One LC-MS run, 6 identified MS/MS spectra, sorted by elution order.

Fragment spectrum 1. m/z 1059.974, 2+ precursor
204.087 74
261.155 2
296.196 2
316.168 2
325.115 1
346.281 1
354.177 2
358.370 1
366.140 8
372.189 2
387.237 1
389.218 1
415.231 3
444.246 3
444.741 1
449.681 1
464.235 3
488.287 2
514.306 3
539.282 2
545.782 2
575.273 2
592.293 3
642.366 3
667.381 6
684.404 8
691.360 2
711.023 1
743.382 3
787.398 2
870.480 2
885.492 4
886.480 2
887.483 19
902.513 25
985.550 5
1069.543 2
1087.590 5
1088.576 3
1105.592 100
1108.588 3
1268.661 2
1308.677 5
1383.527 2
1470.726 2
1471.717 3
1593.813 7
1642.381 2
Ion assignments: y2 +NK (261.16), y3 +Q (389.22), y4 +V (488.29), y6 +PV (684.40), b3 +AFP (316.17), b4 +V (415.23), b5 +V (514.31), b6 +Q (642.37), y3-NH3 (372.19), y6-NH3 (667.38), oxonium HexNAc (204.09), oxonium HexHexNAc (366.14), Y0 (902.51), Y1 (1105.59), Y2 (1308.68), Y3 (1470.73), int(PVV) (296.20)
Suggested sequence: AFPVVQN[Glycan:HexNAc2Hex5]K
Match confidence: high, 90%
Runners-up: none
Elemental formula: C88H143N13O46
Bonds covered: 5 of 7
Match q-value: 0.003

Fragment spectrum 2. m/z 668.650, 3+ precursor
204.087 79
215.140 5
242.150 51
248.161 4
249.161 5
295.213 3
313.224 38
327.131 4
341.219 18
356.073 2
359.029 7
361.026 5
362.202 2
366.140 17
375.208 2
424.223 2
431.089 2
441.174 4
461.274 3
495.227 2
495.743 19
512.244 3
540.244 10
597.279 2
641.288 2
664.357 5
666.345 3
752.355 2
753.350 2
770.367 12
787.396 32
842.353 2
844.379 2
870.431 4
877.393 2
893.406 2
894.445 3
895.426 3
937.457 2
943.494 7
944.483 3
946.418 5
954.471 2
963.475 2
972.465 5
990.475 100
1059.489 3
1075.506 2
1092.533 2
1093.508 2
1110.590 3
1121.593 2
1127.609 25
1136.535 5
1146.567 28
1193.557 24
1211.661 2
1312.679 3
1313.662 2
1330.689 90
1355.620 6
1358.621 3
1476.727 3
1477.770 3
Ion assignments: y2 +TK (248.16), y4 +NV (461.27), y7 +PND (787.40), y9 +GV (943.49), b3 +AIG (242.15), b4 +V (341.22), y7-NH3 (770.37), a4 (313.22), oxonium HexNAc (204.09), oxonium HexHexNAc (366.14), Y0 (1127.61), Y1 (1330.69), int(PND) (327.13), int(PNDN) (441.17), int(PNDNV) (540.24), int(PNDNVT) (641.29)
Suggested sequence: AIGVPNDN[Glycan:HexNAc2Hex2Fuc1]VTK
Match confidence: high, 90%
Runners-up: none
Elemental formula: C82H138N16O41
Bonds covered: 5 of 10
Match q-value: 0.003

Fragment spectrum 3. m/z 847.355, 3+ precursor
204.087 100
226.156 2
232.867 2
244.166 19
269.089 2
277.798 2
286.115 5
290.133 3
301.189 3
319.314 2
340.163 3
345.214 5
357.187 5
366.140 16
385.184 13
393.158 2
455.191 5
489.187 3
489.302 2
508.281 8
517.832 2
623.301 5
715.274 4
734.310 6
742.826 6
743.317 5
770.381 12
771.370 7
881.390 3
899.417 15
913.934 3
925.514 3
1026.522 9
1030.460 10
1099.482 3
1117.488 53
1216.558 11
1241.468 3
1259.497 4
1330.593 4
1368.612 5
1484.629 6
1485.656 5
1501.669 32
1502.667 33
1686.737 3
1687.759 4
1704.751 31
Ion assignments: y2 +PK (244.17), y3 +T (345.21), y4 +Y (508.28), y5 +D (623.30), y6 +F (770.38), y7 +E (899.42), y8 +M (1030.46), y9 +S (1117.49), y10 +V (1216.56), y11 +N (1330.59), b3 +GNN (286.12), b4 +V (385.18), y2-H2O (226.16), y9-H2O (1099.48), b3-NH3 (269.09), b5-NH3 (455.19), b7-NH3 (715.27), b11-NH3 (1241.47), a4 (357.19), oxonium HexNAc (204.09), oxonium HexHexNAc (366.14), Y0 (1501.67), Y1 (1704.75), Y0 iso1 (1502.67)
Suggested sequence: GNNVSMEFDYTPK carrying about 1038 Da of N-glycan of unsettled composition
Match confidence: high, 90%
Runners-up: none

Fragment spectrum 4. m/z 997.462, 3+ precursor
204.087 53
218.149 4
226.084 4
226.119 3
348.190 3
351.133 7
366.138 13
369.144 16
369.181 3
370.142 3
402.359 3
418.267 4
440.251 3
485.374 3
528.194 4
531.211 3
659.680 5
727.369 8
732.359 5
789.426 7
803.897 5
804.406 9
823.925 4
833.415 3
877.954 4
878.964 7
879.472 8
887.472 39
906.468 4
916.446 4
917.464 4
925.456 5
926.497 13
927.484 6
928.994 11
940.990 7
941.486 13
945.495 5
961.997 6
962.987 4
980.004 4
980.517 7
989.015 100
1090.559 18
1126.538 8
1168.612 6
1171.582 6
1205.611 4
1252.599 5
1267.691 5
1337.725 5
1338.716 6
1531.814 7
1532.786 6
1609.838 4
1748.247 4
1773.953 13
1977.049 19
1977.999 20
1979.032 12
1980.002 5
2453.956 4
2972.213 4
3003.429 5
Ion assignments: y2 +AK (218.15), y4 +SL (418.27), y7 +ELE (789.43), y8 +H (926.50), y10 +EL (1168.61), y11 +V (1267.69), y13 +YT (1531.81), b2-NH3 (226.12), b14-H2O (1609.84), oxonium HexNAc (204.09), oxonium HexHexNAc (366.14), oxonium Hex2HexNAc (528.19), Y1+++ (659.68), Y2+++ (727.37), Y0++ (887.47), Y1++ (989.02), Y2++ (1090.56), Y3++ (1171.58), Y4++ (1252.60), Y0 (1773.95), Y1 (1977.05)
Suggested sequence: KN[Glycan:HexNAc2Hex5]YTVELHELESLAK
Match confidence: high, 90%
Runners-up: none
Elemental formula: C125H204N22O61
Bonds covered: 7 of 14
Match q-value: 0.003

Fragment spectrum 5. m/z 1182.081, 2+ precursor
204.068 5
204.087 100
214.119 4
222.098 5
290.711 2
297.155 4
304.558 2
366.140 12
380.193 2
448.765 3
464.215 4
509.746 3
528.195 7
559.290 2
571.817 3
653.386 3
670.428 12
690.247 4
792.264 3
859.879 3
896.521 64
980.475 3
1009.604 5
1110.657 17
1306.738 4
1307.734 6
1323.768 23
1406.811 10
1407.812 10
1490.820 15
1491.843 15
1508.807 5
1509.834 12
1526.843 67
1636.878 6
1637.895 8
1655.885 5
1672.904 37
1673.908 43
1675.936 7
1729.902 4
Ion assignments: y6 (670.43), y8 +PE (896.52), y8++ (448.77), y9 +I (1009.60), y10 +T (1110.66), b2 +NV (214.12), b3-H2O (297.16), oxonium HexNAc (204.09), oxonium HexHexNAc (366.14), oxonium Hex2HexNAc (528.20), Y0 (1323.77), Y1 (1526.84), Y1+Fuc (1672.90), Y1+Fuc iso1 (1673.91)
Suggested sequence: N[Glycan:HexNAc2Hex3Fuc1]VTIPEPTAILR isolated at M+1
Match confidence: high, 90%
Runners-up: none
Elemental formula: C99H168N18O47
Bonds covered: 4 of 11
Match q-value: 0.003

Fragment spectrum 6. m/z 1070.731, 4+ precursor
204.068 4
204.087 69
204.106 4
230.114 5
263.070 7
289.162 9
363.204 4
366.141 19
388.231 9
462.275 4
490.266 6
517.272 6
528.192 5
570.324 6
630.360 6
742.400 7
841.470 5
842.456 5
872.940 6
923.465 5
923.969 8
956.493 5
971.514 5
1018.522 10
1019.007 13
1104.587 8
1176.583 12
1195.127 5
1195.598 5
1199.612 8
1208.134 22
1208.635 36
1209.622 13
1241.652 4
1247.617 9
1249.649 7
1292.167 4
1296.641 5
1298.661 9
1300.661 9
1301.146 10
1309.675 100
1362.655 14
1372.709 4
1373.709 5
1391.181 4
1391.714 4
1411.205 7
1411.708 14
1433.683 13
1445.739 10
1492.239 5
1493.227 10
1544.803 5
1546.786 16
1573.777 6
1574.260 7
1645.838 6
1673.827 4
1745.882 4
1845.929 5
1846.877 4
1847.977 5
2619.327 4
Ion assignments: y3 +GGR (289.16), y4 +V (388.23), y5 +E (517.27), y6 +L (630.36), y10 (1104.59), y11 +H (1241.65), y12 +G (1298.66), y13 +F (1445.74), y14 +V (1544.80), y15 +E (1673.83), y16++ +A (872.94), y17 +T (1845.93), y17++ (923.47), b3 +SAA (230.11), b6 +LNL (570.32), b8 +TA (742.40), oxonium HexNAc (204.09), oxonium HexHexNAc (366.14), oxonium Hex2HexNAc (528.19), Y0++ (1208.13), Y1++ (1309.68), Y2++ (1411.21), Y3++ (1492.24), y17++ iso1 (923.97), Y0++ iso1 (1208.64), Y2++ iso1 (1411.71)
Suggested sequence: SAALN[Glycan:HexNAc2Hex9]LTAEVFGHNFNVLEVGGR
Match confidence: high, 90%
Runners-up: none
Elemental formula: C177H283N33O88
Bonds covered: 13 of 22
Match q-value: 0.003

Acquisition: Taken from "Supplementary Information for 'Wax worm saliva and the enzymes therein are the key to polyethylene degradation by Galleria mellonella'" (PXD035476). Taxonomy: Galleria mellonella. Recorded for this sample: material: saliva; time: larva; medium: beeswax. Proteins were proteolysed with trypsin. The instrument in this experiment was Q Exactive HF.